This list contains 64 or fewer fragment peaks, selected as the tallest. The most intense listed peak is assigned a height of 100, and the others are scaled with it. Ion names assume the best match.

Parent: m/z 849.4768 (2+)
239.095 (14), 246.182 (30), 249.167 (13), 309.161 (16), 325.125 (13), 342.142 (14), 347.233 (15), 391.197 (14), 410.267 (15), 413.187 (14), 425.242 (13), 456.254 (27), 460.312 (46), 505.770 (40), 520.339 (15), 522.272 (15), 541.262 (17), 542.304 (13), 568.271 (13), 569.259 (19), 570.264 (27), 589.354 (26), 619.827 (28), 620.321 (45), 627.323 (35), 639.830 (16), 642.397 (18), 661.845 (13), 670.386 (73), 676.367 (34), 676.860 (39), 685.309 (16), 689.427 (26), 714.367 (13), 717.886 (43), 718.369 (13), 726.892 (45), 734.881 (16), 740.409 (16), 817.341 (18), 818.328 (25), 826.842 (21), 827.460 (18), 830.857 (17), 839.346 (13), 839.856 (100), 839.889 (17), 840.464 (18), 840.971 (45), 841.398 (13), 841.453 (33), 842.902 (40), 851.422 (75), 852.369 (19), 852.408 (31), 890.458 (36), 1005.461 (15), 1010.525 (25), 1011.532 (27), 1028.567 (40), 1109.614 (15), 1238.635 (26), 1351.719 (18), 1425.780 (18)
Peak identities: 246.182 = y2; 347.233 = y3; 460.312 = y4; 589.354 = y5; 1028.567 = y9; 456.254 = b4; 670.386 = b6; 1010.525 = b9; 505.770 = b9^2; 1109.614 = b10; 1238.635 = b11; 619.827 = b11^2; 1351.719 = b12; 676.367 = b12^2; 726.892 = b13^2; 1011.532 = y9-NH3; 717.886 = b13-H2O^2; 718.369 = b13-NH3^2; 642.397 = a6; 840.464 = precursor-H2O^2; 840.971 = precursor-NH3^2; 569.259 = internal PNEVE
Peptide call: ALRDTLPNEVELTVK
Est. probability: 99%
Other candidates: none found
Chemical formula: C74H128N20O25 | Matched intensity: 41% | Cleavages seen: 7 of 14 | Stretches of unproven order: A1-D4, T5-L6, P7-E9, V14-K15

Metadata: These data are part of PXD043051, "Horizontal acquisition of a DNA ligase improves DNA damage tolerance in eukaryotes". The sample was obtained from Adineta vaga. The sample: material: whole animal soluble protein extract. Proteins were cut into peptides with trypsin. Spectra were acquired on timsTOF Pro.